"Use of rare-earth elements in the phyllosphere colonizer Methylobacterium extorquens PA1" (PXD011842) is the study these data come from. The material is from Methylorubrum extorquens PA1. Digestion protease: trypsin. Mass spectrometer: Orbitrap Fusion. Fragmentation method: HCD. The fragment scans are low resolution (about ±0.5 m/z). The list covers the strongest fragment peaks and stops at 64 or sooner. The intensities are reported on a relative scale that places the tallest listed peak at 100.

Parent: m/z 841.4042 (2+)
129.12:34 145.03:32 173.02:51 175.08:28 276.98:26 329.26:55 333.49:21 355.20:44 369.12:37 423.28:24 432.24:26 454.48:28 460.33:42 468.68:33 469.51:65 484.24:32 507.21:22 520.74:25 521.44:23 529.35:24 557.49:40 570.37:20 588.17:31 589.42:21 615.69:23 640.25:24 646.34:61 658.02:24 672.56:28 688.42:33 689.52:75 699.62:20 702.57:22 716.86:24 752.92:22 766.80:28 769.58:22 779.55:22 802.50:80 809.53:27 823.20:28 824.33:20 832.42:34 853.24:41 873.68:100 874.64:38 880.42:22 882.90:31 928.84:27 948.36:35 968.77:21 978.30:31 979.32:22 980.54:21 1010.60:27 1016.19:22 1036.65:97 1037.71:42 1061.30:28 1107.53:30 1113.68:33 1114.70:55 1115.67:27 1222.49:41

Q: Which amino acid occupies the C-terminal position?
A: R (arginine).

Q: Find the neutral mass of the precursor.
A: The calculation (m/z − 1.00728) × 2 returns 1680.794 Da.

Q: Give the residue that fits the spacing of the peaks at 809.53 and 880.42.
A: The peaks are 70.89 apart, matching alanine (A) with residue mass 71.04.

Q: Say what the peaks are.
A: 175.08 [y1 +R], 588.17 [y5], 689.52 [y6 +T], 802.50 [y7 +I], 873.68 [y8 +A], 1036.65 [y9 +Y], 1107.53 [y10 +A], 769.58 [y14(2+)], 145.03 [b2 +SG], 646.34 [b7], 809.53 [b8 +Y], 880.42 [b9 +A], 570.37 [y5-H2O], 329.26 [b4-H2O], 432.24 [a5], 460.33 [y4 or b5], 1222.49 [y11 or b12], 832.42 [precursor-H2O(2+)], 874.64 [y8 iso1], 1037.71 [y9 iso1]

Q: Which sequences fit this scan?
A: SGSDLDAYAITQGVER
Chance of being right: 0.99
Competing matches: n/a